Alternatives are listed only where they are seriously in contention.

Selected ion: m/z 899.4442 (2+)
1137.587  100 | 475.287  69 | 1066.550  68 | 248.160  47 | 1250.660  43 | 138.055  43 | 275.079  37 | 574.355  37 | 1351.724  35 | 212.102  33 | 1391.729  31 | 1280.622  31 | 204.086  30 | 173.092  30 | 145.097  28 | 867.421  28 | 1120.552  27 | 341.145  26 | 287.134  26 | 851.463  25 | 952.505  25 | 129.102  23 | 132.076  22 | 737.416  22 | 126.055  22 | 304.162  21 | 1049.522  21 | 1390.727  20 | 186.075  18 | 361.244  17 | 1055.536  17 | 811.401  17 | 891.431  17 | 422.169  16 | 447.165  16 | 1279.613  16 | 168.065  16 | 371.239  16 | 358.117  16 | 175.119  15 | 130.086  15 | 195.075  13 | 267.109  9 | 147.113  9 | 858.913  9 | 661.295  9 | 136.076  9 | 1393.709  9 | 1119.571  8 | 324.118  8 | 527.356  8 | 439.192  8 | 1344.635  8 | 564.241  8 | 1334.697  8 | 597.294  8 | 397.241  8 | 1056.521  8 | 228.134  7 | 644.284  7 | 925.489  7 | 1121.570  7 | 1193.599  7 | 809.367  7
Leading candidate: TANC(cam)TLANTNYVNITK - 0.99
Modified residues: carbamidomethylation on C4
Mass error: +0.6 ppm
Bond coverage: 14 of 15
Protein: Potassium voltage-gated channel subfamily A member 2 (Kcna2, P63141)
Order not shown by the fragments: T1-A2
What each peak is:
- y10, 1137.587
- y4, 475.287
- y9, 1066.550
- y2, 248.160
- y11, 1250.660
- internal NC(cam), 275.079
- y5, 574.355
- y12, 1351.724
- b2, 173.092
- a2, 145.097
- y10-NH3, 1120.552
- b3, 287.134
- y7, 851.463
- y8, 952.505
- y1-H2O, 129.102
- y6, 737.416
- y9-NH3, 1049.522
- y3, 361.244
- b4, 447.165
- y1-NH3, 130.086
- y1, 147.113
- b6, 661.295
- Imm-Y, 136.076
- y10-H2O, 1119.571
- y12-NH3, 1334.697
- internal NI, 228.134

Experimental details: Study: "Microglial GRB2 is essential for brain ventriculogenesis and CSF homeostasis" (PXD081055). Sampled organism(s): Mus musculus. The sample: material: whole brain; genotype: wild type (Grb2 fl/fl control). The digestion used trypsin. Spectra were recorded on Q Exactive Plus using HCD fragmentation.